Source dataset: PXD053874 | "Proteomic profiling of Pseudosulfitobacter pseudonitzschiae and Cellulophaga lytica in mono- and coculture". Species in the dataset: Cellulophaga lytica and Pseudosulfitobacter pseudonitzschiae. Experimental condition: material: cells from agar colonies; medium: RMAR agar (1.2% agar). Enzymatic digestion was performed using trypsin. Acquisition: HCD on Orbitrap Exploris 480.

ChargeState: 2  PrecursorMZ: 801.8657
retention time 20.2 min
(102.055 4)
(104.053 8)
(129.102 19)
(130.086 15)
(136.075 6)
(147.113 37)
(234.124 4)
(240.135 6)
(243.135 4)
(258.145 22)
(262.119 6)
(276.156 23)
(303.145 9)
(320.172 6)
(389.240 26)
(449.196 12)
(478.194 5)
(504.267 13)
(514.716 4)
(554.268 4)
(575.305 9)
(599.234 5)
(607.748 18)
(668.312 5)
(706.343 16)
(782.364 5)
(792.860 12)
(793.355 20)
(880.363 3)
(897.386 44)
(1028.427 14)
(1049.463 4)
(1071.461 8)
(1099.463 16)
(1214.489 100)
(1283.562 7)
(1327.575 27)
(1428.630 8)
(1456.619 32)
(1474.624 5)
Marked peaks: [(147.113, "y1"), (276.156, "y2"), (389.240, "y3"), (504.267, "y4"), (575.305, "y5"), (706.343, "y6"), (1049.463, "y9"), (1283.562, "y11"), (320.172, "b2"), (554.268, "b4"), (668.312, "b5"), (782.364, "b6"), (897.386, "b7"), (449.196, "b7^2+"), (1028.427, "b8"), (514.716, "b8^2+"), (1099.463, "b9"), (1214.489, "b10"), (607.748, "b10^2+"), (1327.575, "b11"), (1456.619, "b12"), (129.102, "y1-18"), (130.086, "y1-17"), (258.145, "y2-18"), (303.145, "b2-17"), (880.363, "b7-17"), (599.234, "b10-17^2+"), (1428.630, "a12"), (792.860, "p-18^2+"), (793.355, "p-17^2+"), (243.135, "int LE"), (102.055, "imm E"), (104.053, "imm M"), (136.075, "imm Y")]
Candidate: YRYANNDMADLEK (prob. 0.99)
Mods: none; Elemental formula: C68H103N19O24S; Precursor error: +1.5 ppm; Matched intensity: 94%; Bonds covered: 10 of 12; Source protein: 2-amino-3-ketobutyrate coenzyme A ligase (kbl, F0RGP3); Species: Cellulophaga lytica